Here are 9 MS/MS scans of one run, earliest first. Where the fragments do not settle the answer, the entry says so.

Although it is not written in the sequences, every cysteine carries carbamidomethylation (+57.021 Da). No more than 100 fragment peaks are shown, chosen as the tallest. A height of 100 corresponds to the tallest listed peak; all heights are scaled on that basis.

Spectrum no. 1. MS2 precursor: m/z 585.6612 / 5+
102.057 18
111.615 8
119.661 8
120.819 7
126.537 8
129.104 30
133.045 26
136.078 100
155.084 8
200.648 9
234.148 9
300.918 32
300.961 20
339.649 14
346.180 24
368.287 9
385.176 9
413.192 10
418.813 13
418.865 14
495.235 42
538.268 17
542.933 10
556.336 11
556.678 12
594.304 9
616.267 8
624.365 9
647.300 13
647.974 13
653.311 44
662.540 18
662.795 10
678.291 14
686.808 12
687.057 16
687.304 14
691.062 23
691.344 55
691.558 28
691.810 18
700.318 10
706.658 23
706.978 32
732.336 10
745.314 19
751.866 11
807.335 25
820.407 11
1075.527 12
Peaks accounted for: 234.15 y2 +SK | 495.24 y4 +TC | 594.30 y5 +V | 691.34 y6 +P | 346.18 y6++ | 1075.53 y10 | 538.27 y10++ | 751.87 y15++ | 820.41 y16++ +H | 653.31 y19+++ +GTC | 706.66 y20+++ +C | 678.29 b5 | 339.65 b5++ | 807.34 b6 +E | 745.31 b20+++ | 129.10 y1-H2O | 385.18 PGTE internal | 102.06 Imm-E | 133.05 Imm-C(cam) | 136.08 Imm-Y
Ranking:
1. YNREDECGTCHGNGAKPGTEPVTCSK, 0.90
Calculated mass: 2923.2283 Da
Source protein: Chaperone protein DnaJ (dnaJ, A0A2R7ZZS2)
Taxon: Carnobacterium divergens

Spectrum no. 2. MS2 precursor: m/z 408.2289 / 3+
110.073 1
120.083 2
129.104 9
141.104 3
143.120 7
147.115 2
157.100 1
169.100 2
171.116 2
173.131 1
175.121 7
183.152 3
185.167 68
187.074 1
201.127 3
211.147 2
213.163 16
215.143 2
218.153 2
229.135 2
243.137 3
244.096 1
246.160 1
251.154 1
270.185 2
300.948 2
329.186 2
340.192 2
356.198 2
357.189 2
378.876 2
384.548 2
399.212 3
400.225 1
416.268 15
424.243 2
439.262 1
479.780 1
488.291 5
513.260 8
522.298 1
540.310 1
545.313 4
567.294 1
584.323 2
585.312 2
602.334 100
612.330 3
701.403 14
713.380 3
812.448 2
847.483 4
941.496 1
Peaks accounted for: 175.12 y1 +R | 399.21 y3 +SH | 513.26 y4 +N | 612.33 y5 +V | 713.38 y6 +T | 812.45 y7 +V | 941.50 y8 +E | 384.55 y10+++ +PL | 169.10 b2 +AP | 141.10 a2 | 110.07 Imm-H
Ranking:
1. APLEVTVNSHR, 0.90
Calculated mass: 1221.6466 Da
Source protein: Ribosome maturation factor RimM (rimM, A0A7Z8CXD4)
Taxon: Carnobacterium divergens
Another precursor seems to contribute: LVGEGIAR, charge 2, m/z 407.75; its peaks: 213.16 b2 | 246.16 y2 | 270.19 b3 | 416.27 y4 | 545.31 y5 | 602.33 y6 | 701.40 y7

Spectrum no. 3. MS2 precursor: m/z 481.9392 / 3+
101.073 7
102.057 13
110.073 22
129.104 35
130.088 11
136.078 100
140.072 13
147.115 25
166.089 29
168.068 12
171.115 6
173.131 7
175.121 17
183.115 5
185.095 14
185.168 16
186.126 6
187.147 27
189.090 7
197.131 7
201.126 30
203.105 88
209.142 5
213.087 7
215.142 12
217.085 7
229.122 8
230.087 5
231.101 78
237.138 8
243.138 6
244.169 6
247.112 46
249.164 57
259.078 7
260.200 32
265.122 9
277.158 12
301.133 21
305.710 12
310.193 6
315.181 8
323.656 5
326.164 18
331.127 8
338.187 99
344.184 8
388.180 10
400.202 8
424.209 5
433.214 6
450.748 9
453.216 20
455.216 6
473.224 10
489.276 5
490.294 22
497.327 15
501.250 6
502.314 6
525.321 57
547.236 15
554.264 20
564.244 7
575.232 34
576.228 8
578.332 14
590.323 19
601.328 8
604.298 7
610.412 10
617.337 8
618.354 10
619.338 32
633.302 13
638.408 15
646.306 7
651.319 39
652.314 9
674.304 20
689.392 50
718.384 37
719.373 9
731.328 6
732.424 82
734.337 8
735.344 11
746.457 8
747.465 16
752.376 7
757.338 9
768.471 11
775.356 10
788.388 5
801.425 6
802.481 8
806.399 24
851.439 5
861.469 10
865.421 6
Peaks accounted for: 147.12 y1 +K | 260.20 y2 +I | 489.28 y4 +ND | 590.32 y5 +T | 719.37 y6 +E | 806.40 y7 +S | 315.18 b3 +GTR | 525.32 b5 +PL | 638.41 b6 +I | 129.10 y1-H2O | 130.09 y1-NH3 | 788.39 y7-H2O | 497.33 a5 | 610.41 a6 | 102.06 Imm-E
Ranking:
1. GTRPLISETNDIK, 0.90
Calculated mass: 1442.7729 Da
Source protein: Endonuclease MutS2 (mutS2, A0A7Z8CYL2)
Taxon: Carnobacterium divergens
Another precursor seems to contribute: TEIETELK, charge 2, m/z 481.76; its peaks: 231.10 b2 | 344.18 b3 | 490.29 y4 | 619.34 y5 | 732.42 y6 | 861.47 y7

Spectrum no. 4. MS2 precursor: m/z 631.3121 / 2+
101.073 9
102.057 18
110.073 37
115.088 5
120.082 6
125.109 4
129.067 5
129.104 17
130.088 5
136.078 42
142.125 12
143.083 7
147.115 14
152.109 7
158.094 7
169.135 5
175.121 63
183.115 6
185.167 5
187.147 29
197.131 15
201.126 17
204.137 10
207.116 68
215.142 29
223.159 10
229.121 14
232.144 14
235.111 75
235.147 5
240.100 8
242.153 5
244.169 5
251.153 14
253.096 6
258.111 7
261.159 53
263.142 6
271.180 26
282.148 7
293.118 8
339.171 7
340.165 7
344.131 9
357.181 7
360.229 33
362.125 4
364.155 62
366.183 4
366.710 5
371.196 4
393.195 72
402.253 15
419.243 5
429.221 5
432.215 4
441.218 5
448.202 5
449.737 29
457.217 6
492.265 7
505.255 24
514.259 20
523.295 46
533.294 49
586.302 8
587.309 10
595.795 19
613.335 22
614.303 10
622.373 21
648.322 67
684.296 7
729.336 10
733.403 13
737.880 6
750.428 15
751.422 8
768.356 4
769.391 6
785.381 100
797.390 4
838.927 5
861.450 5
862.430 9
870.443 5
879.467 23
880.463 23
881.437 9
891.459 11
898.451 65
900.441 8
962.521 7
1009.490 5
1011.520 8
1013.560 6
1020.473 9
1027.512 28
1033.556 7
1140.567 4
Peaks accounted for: 175.12 y1 +R | 232.14 y2 +G | 402.25 y4 +GI | 533.29 y5 +M | 648.32 y6 +D | 785.38 y7 +H | 393.20 y7++ | 449.74 y8++ +I | 1027.51 y9 +E | 514.26 y9++ | 595.80 y10++ +Y | 235.11 b2 +AY | 364.16 b3 +E | 614.30 b5 +IH | 729.34 b6 +D | 158.09 y1-NH3 | 768.36 y7-NH3 | 880.46 y8-H2O | 881.44 y8-NH3 | 505.26 y9-H2O++ | 207.12 a2 | 586.30 a5 | 223.16 IH-CO internal | 251.15 IH internal | 253.10 HD internal | 293.12 YE internal | 366.18 IHD internal | 102.06 Imm-E | 110.07 Imm-H | 136.08 Imm-Y
Ranking:
1. AYEIHDMGIGR, 0.99
Calculated mass: 1260.5921 Da
Source protein: Alkyl hydroperoxide reductase C (ahpC, A0A2R8A3S0)
Taxon: Carnobacterium divergens
Another precursor seems to contribute: LTTTHTNEIEQVYVGGK, charge 3, m/z 630.67; its peaks: 147.12 y1 | 204.14 y2 | 215.14 b2 | 261.16 y3 | 360.23 y4 | 523.30 y5 | 750.43 y7 | 769.39 b7 | 879.47 y8 | 1011.52 b9 | 1140.57 b10

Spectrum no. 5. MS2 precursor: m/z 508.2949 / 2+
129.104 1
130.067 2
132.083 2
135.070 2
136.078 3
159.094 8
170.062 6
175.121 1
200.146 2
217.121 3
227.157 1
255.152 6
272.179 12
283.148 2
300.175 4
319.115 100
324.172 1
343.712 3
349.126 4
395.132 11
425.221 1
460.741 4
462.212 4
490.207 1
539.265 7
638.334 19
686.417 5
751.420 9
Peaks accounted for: 686.42 y6 | 343.71 y6++
Ranking:
1. ESIPLESIK, 0.60

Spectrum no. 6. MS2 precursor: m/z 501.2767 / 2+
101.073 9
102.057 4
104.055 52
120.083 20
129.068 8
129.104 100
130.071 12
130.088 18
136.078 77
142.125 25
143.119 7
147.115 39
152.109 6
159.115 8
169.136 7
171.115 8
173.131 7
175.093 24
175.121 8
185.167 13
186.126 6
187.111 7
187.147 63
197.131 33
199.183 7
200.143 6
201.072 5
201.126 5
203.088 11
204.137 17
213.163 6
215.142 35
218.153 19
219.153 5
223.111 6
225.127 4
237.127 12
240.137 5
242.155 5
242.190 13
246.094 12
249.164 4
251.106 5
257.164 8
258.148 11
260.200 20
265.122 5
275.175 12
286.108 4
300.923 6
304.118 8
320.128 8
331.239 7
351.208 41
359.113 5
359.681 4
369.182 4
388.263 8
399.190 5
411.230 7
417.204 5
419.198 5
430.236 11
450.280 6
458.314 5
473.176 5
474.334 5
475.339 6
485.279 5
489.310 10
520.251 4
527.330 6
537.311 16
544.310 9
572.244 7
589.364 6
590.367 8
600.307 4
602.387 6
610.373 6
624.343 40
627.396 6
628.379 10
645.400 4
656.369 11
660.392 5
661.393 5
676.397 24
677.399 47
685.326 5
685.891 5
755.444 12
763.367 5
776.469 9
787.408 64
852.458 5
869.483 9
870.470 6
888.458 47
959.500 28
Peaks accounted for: 147.12 y1 +K | 204.14 y2 +G | 351.21 y3 +F | 450.28 y4 +V | 537.31 y5 +S | 624.34 y6 +S | 787.41 y7 +Y | 888.46 y8 +T | 215.14 b2 +IT | 129.10 y1-H2O | 130.09 y1-NH3 | 186.13 y2-H2O | 187.11 y2-NH3 | 197.13 b2-H2O | 187.15 a2 | 120.08 Imm-F | 136.08 Imm-Y
Ranking:
1. ITYSSVFGK, 0.99
Calculated mass: 1000.5229 Da
Source protein: LssY-like C-terminal domain-containing protein (CKN69_09985, A0A5F0MTJ7)
Taxon: Carnobacterium divergens

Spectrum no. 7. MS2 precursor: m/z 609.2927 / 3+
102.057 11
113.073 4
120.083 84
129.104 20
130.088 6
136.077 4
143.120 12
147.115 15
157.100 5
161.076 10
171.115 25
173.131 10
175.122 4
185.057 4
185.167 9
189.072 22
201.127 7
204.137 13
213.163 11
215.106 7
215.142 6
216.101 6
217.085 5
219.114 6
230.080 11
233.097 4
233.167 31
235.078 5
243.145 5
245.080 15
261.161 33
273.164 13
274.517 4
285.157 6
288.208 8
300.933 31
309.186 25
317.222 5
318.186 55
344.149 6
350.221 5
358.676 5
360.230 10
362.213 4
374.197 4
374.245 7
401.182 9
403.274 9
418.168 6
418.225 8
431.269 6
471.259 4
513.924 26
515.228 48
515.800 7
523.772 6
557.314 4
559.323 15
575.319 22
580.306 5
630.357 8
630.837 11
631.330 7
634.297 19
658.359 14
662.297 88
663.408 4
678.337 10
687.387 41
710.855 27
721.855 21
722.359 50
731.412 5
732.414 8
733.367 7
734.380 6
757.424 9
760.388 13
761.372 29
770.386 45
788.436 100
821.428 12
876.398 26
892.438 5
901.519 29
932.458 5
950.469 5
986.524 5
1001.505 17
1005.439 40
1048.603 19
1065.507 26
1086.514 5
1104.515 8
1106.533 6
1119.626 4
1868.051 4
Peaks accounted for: 147.12 y1 +K | 261.16 y2 +N | 360.23 y3 +V | 575.32 y5 +SQ | 722.36 y6 +M[Oxidation] | 821.43 y7 +V | 950.47 y8 +E | 1065.51 y9 +D | 401.18 b3 +RED | 515.23 b4 +N | 662.30 b5 +F | 761.37 b6 +V | 876.40 b7 +D | 1005.44 b8 +E | 1104.52 b9 +V | 129.10 y1-H2O | 130.09 y1-NH3 | 471.26 y4-NH3 | 557.31 y5-H2O | 658.36 y6-CH4SO | 932.46 y8-H2O | 1001.51 y9-CH4SO | 1086.51 b9-H2O | 344.15 VDE internal | 102.06 Imm-E | 120.08 Imm-F
Ranking:
1. REDNFVDEVM[Oxidation]SQVNK, 0.99
Calculated mass: 1824.8312 Da
Source protein: Elongation factor Ts (tsf, A0AAW8RBL8)
Taxon: Carnobacterium divergens
Another precursor seems to contribute: VAFITGAGQGIGK, charge 2, m/z 609.85; its peaks: 171.12 b2 | 204.14 y2 | 317.22 y3 | 318.19 b3 | 374.25 y4 | 431.27 b4 | 687.39 y8 | 788.44 y9 | 901.52 y10 | 1119.63 y12

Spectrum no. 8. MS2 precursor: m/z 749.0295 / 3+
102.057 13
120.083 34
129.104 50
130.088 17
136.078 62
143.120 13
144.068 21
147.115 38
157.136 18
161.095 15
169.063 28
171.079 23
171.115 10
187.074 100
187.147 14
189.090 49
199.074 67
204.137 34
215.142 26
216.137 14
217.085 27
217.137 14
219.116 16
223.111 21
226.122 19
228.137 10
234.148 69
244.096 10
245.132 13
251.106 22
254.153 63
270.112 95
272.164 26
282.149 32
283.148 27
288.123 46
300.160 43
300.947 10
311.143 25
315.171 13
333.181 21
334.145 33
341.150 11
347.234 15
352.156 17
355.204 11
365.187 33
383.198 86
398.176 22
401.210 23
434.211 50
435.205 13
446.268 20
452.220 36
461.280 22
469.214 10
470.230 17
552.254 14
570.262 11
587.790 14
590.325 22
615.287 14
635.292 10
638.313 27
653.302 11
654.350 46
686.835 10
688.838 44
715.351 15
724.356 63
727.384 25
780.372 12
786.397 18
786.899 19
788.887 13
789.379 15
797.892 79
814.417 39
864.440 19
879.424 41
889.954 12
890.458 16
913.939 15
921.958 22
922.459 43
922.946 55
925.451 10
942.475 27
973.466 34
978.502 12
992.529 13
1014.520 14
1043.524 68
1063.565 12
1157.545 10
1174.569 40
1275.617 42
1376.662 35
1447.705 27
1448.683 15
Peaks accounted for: 147.12 y1 +K | 234.15 y2 +S | 347.23 y3 +I | 461.28 y4 +N | 590.33 y5 +E | 727.38 y6 +H | 814.42 y7 +S | 942.48 y8 +Q | 1043.52 y9 +T | 1174.57 y10 +M | 587.79 y10++ | 1275.62 y11 +T | 638.31 y11++ | 1376.66 y12 +T | 688.84 y12++ | 1447.71 y13 +A | 724.36 y13++ | 797.89 y14++ +F | 879.42 y15++ +Y | 922.95 y16++ +S | 973.47 y17++ +T | 187.07 b2 +EG | 300.16 b3 +I | 401.21 b4 +T | 129.10 y1-H2O | 130.09 y1-NH3 | 216.14 y2-H2O | 925.45 y8-NH3 | 1157.55 y10-NH3 | 715.35 y13-H2O++ | 788.89 y14-H2O++ | 789.38 y14-NH3++ | 913.94 y16-H2O++ | 169.06 b2-H2O | 282.15 b3-H2O | 383.20 b4-H2O | 470.23 b5-H2O | 780.37 b7-H2O | 102.06 a1 | 272.16 a3 | 143.12 GI-CO internal | 161.10 TS-CO internal | 171.08 TS-H2O internal | 171.12 GI internal | 187.15 IT-CO internal | 189.09 TS internal | 215.14 IT internal | 219.12 FA internal | 223.11 SY-CO internal | 228.14 NI internal | 244.10 EN internal | 251.11 SY internal | 283.15 YF-CO internal | 311.14 YF internal | 315.17 NIS internal | 334.15 TSY-H2O internal | 352.16 TSY internal | 398.18 SYF internal | 469.21 SYFA internal | 120.08 Imm-F | 136.08 Imm-Y
Ranking:
1. EGITSYFATTMTQSHENISK, 0.99
Calculated mass: 2244.0369 Da
Source protein: N-acetylglucosamine-6-phosphate deacetylase (nagA, A0A2R7ZXS8)
Taxon: Carnobacterium divergens

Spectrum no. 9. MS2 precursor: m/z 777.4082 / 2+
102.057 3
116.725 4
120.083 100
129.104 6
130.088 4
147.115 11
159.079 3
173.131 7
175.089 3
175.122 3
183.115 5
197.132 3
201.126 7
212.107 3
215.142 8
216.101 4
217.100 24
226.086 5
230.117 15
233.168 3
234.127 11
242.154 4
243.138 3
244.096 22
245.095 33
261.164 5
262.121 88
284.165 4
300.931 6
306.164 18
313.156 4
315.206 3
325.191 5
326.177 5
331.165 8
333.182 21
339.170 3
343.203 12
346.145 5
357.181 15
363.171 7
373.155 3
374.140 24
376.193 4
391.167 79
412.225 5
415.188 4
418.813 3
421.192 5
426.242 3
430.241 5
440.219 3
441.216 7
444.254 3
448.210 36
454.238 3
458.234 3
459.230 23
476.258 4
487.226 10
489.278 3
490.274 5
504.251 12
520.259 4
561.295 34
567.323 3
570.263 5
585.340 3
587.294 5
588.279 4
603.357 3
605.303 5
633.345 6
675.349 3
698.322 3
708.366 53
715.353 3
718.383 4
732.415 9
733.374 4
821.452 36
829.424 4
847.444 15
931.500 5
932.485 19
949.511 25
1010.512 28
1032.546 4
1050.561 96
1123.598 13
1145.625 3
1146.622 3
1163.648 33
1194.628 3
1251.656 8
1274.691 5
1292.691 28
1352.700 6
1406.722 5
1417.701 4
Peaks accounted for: 147.12 y1 +K | 333.18 y3 +AD | 448.21 y4 +D | 561.30 y5 +L | 708.37 y6 +F | 821.45 y7 +L | 949.51 y8 +Q | 1050.56 y9 +T | 1163.65 y10 +L | 1292.69 y11 +E | 262.12 b2 +FN | 391.17 b3 +E | 504.25 b4 +L | 605.30 b5 +T | 129.10 y1-H2O | 130.09 y1-NH3 | 931.50 y8-H2O | 932.49 y8-NH3 | 1032.55 y9-H2O | 1146.62 y10-NH3 | 1274.69 y11-H2O | 245.10 b2-NH3 | 373.16 b3-H2O | 374.14 b3-NH3 | 487.23 b4-NH3 | 587.29 b5-H2O | 588.28 b5-NH3 | 715.35 b6-H2O | 829.42 b7-NH3 | 234.13 a2 | 363.17 a3 | 476.26 a4 | 197.13 LT-H2O internal | 212.11 TQ-H2O internal | 215.14 LT internal | 216.10 NE-CO internal | 226.09 NE-H2O internal | 230.12 TQ internal | 233.17 LF-CO internal | 242.15 QL internal | 243.14 EL internal | 244.10 NE internal | 261.16 LF internal | 325.19 LTQ-H2O internal | 339.17 NEL-H2O internal | 343.20 LTQ internal | 357.18 NEL internal | 376.19 FLD internal | 415.19 LDAD internal | 458.23 NELT internal | 489.28 LFLD internal | 490.27 TQLF internal | 102.06 Imm-E | 120.08 Imm-F
Ranking:
1. FNELTQLFLDADK, 0.99
Calculated mass: 1552.7773 Da
Source protein: FMN dependent NADH:quinone oxidoreductase (azoR, A0A2R7ZZ54)
Taxon: Carnobacterium divergens
Another precursor seems to contribute: VTTGAIYDVLVDMR, charge 2, m/z 776.92; its peaks: 175.12 y1 | 201.13 b2 | 306.16 y2 | 421.19 y3 | 520.26 y4 | 633.35 y5 | 732.42 y6 | 847.44 y7 | 1010.51 y8 | 1123.60 y9 | 1194.63 y10 | 1251.66 y11 | 1352.70 y12

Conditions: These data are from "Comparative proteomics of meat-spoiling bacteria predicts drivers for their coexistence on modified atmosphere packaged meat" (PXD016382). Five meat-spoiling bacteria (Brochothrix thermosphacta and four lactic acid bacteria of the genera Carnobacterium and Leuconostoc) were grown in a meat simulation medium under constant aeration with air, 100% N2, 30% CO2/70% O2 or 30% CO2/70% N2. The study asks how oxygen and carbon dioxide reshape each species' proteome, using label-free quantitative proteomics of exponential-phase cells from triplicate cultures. Recorded for this sample: material: bacterial cells; medium: meat simulation medium; time: exponential growth phase. The proteins were cleaved with trypsin. Spectra were recorded on Q Exactive HF-X using HCD fragmentation.